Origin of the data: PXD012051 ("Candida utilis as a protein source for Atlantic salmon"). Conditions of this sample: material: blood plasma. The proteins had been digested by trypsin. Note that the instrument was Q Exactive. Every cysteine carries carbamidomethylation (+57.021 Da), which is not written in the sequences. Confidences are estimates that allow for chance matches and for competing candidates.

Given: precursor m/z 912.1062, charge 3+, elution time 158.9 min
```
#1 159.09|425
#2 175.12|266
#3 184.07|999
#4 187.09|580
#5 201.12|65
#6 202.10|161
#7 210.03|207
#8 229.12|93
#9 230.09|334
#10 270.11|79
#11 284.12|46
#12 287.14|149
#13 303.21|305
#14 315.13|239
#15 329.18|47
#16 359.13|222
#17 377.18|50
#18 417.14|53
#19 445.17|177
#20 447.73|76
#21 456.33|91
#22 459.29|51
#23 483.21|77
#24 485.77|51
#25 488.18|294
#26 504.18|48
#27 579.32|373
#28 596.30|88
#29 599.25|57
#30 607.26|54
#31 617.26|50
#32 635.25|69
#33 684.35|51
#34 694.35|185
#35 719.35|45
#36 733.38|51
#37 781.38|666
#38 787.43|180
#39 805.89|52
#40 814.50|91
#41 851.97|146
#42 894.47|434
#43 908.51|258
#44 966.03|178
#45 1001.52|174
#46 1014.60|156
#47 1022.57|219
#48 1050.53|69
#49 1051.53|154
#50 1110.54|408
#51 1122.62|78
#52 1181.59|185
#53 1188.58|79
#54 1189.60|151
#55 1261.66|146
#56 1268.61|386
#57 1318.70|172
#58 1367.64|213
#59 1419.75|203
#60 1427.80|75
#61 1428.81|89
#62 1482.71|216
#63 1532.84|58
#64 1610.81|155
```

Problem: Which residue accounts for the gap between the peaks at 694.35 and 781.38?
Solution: Subtraction gives 87.03, which matches the residue mass of serine (S) (87.03).

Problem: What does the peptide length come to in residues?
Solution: It has 22 residues.

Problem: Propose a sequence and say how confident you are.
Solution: [Carbamyl]-WEEFFQTLKDVSASEISDFEKR
Assignment confidence: fairly confident
Not ruled out: nothing close

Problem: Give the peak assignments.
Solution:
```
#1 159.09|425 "W immonium"
#2 175.12|266 "y1"
#3 184.07|999 "unassigned"
#4 187.09|580 "unassigned"
#5 201.12|65 "internal-IS"
#6 202.10|161 "a1"
#7 210.03|207 "unassigned"
#8 229.12|93 "unassigned"
#9 230.09|334 "b1"
#10 270.11|79 "unassigned"
#11 284.12|46 "unassigned"
#12 287.14|149 "unassigned"
#13 303.21|305 "y2"
#14 315.13|239 "unassigned"
#15 329.18|47 "unassigned"
#16 359.13|222 "b2"
#17 377.18|50 "internal-FQT"
#18 417.14|53 "unassigned"
#19 445.17|177 "unassigned"
#20 447.73|76 "y7++"
#21 456.33|91 "unassigned"
#22 459.29|51 "unassigned"
#23 483.21|77 "unassigned"
#24 485.77|51 "unassigned"
#25 488.18|294 "b3"
#26 504.18|48 "unassigned"
#27 579.32|373 "y4"
#28 596.30|88 "unassigned"
#29 599.25|57 "unassigned"
#30 607.26|54 "unassigned"
#31 617.26|50 "unassigned"
#32 635.25|69 "b4"
#33 684.35|51 "y12++"
#34 694.35|185 "y5"
#35 719.35|45 "unassigned"
#36 733.38|51 "unassigned"
#37 781.38|666 "y6"
#38 787.43|180 "unassigned"
#39 805.89|52 "y14++"
#40 814.50|91 "unassigned"
#41 851.97|146 "unassigned"
#42 894.47|434 "y7"
#43 908.51|258 "unassigned"
#44 966.03|178 "unassigned"
#45 1001.52|174 "unassigned"
#46 1014.60|156 "unassigned"
#47 1022.57|219 "unassigned"
#48 1050.53|69 "y18++"
#49 1051.53|154 "unassigned"
#50 1110.54|408 "y9"
#51 1122.62|78 "unassigned"
#52 1181.59|185 "y10"
#53 1188.58|79 "y20++"
#54 1189.60|151 "unassigned"
#55 1261.66|146 "unassigned"
#56 1268.61|386 "y11"
#57 1318.70|172 "unassigned"
#58 1367.64|213 "b10"
#59 1419.75|203 "unassigned"
#60 1427.80|75 "unassigned"
#61 1428.81|89 "unassigned"
#62 1482.71|216 "y13"
#63 1532.84|58 "unassigned"
#64 1610.81|155 "y14"
```

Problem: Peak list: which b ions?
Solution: b1, b2, b3, b4 and b10.

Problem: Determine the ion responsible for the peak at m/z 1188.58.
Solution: The m/z 1188.58 peak is y20++, meaning the last 20 residues (EFFQTLKDVSASEISDFEKR), charge 2+.

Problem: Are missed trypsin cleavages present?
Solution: Missed after K9 and K21; count 2.

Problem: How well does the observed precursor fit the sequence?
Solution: The mass error is +1.7 ppm, as the calculated m/z is 912.1047.